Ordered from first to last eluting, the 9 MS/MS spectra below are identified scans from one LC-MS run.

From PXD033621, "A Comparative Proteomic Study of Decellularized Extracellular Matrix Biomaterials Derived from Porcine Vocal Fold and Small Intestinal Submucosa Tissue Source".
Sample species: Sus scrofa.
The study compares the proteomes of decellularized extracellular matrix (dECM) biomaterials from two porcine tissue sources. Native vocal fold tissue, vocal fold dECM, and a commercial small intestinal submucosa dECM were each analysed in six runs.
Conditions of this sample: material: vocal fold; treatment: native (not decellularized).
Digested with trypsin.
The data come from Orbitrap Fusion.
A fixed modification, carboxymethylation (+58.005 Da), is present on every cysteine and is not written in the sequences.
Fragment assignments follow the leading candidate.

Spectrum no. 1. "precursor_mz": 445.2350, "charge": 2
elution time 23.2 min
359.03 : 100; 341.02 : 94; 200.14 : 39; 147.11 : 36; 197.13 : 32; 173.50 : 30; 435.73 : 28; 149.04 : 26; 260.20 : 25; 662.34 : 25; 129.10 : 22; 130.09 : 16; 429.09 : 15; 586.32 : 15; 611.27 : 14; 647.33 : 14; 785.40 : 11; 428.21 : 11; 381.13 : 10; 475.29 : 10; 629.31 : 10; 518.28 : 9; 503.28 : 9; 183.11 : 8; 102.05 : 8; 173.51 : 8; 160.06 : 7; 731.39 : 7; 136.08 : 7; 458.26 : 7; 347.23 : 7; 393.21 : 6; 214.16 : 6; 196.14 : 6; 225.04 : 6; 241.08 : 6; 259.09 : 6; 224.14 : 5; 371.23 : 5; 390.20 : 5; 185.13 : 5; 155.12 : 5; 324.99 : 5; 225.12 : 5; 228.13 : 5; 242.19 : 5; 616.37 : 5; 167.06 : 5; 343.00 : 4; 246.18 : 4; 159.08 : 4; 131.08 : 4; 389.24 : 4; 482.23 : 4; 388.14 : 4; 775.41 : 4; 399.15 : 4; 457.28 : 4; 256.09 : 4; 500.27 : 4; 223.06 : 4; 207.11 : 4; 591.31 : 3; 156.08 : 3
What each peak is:
mz,ion
147.11,y1
390.20,y3
503.28,y4
616.37,y5
731.39,y6
159.08,b2
500.27,b5
129.10,y1-H2O
130.09,y1-NH3
256.09,b3-H2O
131.08,a2
102.05,immonium E
Putative peptide: ASDILNEK - 0.90; else QLEEEIK isolated at M+1 - 0.05
Another sequence also explains some of the peaks.

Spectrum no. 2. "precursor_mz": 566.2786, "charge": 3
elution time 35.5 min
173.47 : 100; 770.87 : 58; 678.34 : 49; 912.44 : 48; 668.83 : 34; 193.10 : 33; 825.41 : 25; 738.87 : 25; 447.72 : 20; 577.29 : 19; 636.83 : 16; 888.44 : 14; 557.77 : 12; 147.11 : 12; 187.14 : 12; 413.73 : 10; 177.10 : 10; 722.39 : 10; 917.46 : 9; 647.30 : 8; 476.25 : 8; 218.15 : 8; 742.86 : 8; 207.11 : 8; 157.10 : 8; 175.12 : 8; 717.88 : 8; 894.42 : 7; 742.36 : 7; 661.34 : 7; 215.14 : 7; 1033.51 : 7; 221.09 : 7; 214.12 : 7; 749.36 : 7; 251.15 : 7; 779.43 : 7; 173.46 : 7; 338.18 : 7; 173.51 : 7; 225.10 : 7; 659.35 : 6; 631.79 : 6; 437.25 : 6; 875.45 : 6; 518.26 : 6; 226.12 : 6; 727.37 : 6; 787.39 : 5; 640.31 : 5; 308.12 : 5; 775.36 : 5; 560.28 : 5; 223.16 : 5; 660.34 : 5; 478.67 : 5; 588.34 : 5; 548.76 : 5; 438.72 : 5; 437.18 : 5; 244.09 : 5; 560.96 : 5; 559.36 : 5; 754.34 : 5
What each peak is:
mz,ion
147.11,y1
218.15,y2
1033.51,y10
640.31,y12 2+
668.83,y13 2+
742.36,y14 2+
770.87,y15 2+
157.10,b2
214.12,b3
631.79,y12-NH3 2+
636.83,y13-CH4SO 2+
738.87,y15-CH4SO 2+
560.28,precursor-H2O 3+
Putative peptide: GVGFGM[Oxidation]VDSEKDAAVAK - 0.90
Likely co-fragmented peptide: GYSFTTTAER, charge 2, m/z 566.77; its peaks: y1 175.12, b2 221.09, b3 308.12, y5 577.29, y6 678.34, y7 825.41, y8 912.44

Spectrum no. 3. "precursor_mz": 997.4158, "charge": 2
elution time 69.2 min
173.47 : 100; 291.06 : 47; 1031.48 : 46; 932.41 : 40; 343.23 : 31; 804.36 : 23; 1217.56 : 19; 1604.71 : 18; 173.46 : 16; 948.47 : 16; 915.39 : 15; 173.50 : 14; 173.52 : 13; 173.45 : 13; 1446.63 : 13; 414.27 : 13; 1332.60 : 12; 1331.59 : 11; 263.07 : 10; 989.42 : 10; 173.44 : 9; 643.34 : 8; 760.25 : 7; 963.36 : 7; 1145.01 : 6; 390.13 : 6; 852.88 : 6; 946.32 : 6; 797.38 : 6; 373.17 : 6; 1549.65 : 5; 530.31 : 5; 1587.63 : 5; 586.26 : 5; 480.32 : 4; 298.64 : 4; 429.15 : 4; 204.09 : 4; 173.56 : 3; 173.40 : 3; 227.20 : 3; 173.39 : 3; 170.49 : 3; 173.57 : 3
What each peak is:
mz,ion
343.23,y3
414.27,y4
643.34,y6
804.36,y7
932.41,y8
1031.48,y9
1217.56,y10
1331.59,y11
1446.63,y12
1604.71,y14
291.06,b2
390.13,b3
963.36,b8
915.39,y8-NH3
760.25,b7-NH3
946.32,b8-NH3
263.07,a2
373.17,internal-VGTD
1332.60,y11 iso1
Putative peptide: CEVGTDNWVQCNDAPVK - 0.99

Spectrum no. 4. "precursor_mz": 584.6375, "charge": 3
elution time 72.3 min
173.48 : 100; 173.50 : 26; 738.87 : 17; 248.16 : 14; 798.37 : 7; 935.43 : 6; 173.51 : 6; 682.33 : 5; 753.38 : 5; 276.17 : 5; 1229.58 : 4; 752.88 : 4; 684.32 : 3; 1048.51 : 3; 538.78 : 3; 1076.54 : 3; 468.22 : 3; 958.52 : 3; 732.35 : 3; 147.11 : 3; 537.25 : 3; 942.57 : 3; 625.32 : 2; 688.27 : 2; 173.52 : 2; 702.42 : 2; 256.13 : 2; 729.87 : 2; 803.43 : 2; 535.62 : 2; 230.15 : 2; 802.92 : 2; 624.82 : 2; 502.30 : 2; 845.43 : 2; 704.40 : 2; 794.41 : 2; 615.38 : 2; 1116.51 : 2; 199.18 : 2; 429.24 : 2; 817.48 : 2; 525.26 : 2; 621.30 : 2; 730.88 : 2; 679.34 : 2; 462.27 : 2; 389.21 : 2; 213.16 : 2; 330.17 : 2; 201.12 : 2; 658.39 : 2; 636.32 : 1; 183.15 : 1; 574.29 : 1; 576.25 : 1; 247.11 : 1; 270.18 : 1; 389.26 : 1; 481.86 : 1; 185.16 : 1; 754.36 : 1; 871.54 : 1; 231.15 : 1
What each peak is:
mz,ion
147.11,y1
248.16,y2
537.25,y5
684.32,y6
798.37,y7
935.43,y8
468.22,y8 2+
1048.51,y9
574.29,y10 2+
624.82,y11 2+
682.33,y12 2+
738.87,y13 2+
802.92,y14 2+
535.62,y14 3+
276.17,b2
389.26,b3
704.40,b6
817.48,b7
752.88,b13 2+
230.15,y2-H2O
729.87,y13-H2O 2+
794.41,y14-NH3 2+
330.17,internal-LDT
429.24,internal-LDTV
625.32,y11 2+ iso1
753.38,b13 2+ iso1
Putative peptide: FKLDTVLHNFSSDTK - 0.99

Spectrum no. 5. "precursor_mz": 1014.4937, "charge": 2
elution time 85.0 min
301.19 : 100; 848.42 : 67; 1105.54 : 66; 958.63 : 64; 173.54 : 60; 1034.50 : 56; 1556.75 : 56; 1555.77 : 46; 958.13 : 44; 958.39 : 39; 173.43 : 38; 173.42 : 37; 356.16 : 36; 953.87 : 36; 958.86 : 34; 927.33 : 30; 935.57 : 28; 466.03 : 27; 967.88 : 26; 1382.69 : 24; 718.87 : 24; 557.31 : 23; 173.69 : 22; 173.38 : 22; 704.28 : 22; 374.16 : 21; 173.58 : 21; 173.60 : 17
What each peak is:
mz,ion
301.19,y3
557.31,y5
848.42,y7
1034.50,y8
374.16,b4
356.16,b4-H2O
Putative peptide: ASQSISSYLGWYQQQPGK - 0.90

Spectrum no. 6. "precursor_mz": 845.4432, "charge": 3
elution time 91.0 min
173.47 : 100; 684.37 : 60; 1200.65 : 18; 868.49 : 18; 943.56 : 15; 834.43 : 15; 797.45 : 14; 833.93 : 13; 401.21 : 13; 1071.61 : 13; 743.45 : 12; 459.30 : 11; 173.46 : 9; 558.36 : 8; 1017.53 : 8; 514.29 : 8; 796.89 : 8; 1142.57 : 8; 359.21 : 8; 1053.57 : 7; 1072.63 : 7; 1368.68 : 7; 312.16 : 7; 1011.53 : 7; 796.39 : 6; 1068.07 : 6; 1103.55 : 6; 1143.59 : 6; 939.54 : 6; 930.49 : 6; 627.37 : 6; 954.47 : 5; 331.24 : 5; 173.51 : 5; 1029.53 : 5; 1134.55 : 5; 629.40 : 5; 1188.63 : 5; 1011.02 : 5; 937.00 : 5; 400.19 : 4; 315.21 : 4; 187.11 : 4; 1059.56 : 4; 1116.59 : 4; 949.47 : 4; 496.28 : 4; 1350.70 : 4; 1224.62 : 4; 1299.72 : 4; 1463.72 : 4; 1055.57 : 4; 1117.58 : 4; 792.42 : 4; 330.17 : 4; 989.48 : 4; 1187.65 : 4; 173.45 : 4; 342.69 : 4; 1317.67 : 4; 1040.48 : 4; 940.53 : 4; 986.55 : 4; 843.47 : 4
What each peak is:
mz,ion
315.21,y3
684.37,y7
342.69,y7 2+
797.45,y8
868.49,y9
939.54,y10
1053.57,y11
954.47,y18 2+
1011.02,y19 2+
330.17,b3
401.21,b4
514.29,b5
627.37,b6
1142.57,b10
1368.68,b12
833.93,b15 2+
312.16,b3-H2O
496.28,b5-H2O
834.43,b15 2+ iso1
Putative peptide: DTIALLCKPEPELNAAIPSANPAK - 0.99

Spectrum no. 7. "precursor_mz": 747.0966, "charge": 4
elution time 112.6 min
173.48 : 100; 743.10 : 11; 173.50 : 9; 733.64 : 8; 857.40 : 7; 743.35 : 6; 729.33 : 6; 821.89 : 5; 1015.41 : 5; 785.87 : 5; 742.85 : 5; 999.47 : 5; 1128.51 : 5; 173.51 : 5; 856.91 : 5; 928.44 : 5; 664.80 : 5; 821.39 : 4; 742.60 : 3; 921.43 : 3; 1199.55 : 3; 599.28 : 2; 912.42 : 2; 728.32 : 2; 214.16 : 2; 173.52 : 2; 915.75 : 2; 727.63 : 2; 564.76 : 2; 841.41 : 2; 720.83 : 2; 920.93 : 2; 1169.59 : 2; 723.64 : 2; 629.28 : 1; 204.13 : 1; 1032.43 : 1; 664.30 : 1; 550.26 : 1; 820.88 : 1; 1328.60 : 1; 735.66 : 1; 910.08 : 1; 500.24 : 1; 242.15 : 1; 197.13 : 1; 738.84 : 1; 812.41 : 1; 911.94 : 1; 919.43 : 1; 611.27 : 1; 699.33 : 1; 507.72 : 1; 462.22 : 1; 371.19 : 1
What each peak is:
mz,ion
204.13,y2
462.22,y4
599.28,y5
728.32,y6
841.41,y7
928.44,y8
999.47,y9
500.24,y9 2+
564.76,y10 2+
1199.55,y11
1328.60,y12
664.80,y12 2+
729.33,y13 2+
785.87,y14 2+
821.39,y15 2+
856.91,y16 2+
920.93,y17 2+
242.15,b2
371.19,b3
1032.43,b8
912.42,y17-NH3 2+
611.27,b5-NH3
1015.41,b8-NH3
507.72,b8-H2O 2+
664.30,b11-NH3 2+
699.33,b12-H2O 2+
820.88,b14-NH3 2+
214.16,a2
742.60,precursor-H2O 4+
742.85,precursor-NH3 4+
743.10,precursor-NH3 4+ iso1
743.35,precursor-NH3 4+ iso2
821.89,y15 2+ iso1
857.40,y16 2+ iso1
921.43,y17 2+ iso1
Putative peptide: QLEQEKCDIQAALEEAEASLEHEEGK - 0.99

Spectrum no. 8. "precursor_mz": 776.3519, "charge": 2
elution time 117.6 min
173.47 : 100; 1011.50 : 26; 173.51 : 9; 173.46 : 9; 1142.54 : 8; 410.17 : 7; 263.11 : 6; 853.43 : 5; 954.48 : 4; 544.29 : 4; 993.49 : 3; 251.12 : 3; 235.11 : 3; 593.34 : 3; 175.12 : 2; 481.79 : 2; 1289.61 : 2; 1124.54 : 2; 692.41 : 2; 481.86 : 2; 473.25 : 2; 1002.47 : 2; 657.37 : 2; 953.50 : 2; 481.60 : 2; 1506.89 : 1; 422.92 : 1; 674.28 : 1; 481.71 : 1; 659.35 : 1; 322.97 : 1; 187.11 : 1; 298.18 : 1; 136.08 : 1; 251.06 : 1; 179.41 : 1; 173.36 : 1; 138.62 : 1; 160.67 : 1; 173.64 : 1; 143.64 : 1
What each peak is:
mz,ion
175.12,y1
593.34,y5
692.41,y6
853.43,y7
954.48,y8
1011.50,y9
1142.54,y10
1289.61,y11
263.11,b2
410.17,b3
993.49,y9-H2O
1124.54,y10-H2O
235.11,a2
136.08,immonium Y
Putative peptide: FDFMGTCVYALAR - 0.99

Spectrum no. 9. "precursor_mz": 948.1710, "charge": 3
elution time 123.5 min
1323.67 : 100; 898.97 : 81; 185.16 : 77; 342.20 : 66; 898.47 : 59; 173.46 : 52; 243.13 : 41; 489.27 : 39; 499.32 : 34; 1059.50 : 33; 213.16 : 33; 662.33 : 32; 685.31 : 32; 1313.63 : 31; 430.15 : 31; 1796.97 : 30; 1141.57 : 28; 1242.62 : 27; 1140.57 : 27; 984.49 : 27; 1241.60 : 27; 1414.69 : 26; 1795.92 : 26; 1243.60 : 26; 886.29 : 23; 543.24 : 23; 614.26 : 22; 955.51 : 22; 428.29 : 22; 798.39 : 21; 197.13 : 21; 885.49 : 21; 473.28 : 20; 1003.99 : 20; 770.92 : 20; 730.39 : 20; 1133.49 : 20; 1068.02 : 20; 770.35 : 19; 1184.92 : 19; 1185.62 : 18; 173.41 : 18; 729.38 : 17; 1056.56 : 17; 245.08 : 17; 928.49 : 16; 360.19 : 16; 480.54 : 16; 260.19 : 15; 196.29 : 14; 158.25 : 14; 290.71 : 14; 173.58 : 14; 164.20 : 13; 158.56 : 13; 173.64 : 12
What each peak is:
mz,ion
770.35,y7
984.49,y9
1323.67,y12
662.33,y12 2+
1795.92,y16
898.47,y16 2+
243.13,b2
342.20,b3
1185.62,y21-H2O 2+
360.19,internal-PVY
473.28,internal-IPVY
898.97,y16 2+ iso1
Putative peptide: LEVLNYTTIPVYLPEITIGAHQSDR - 0.90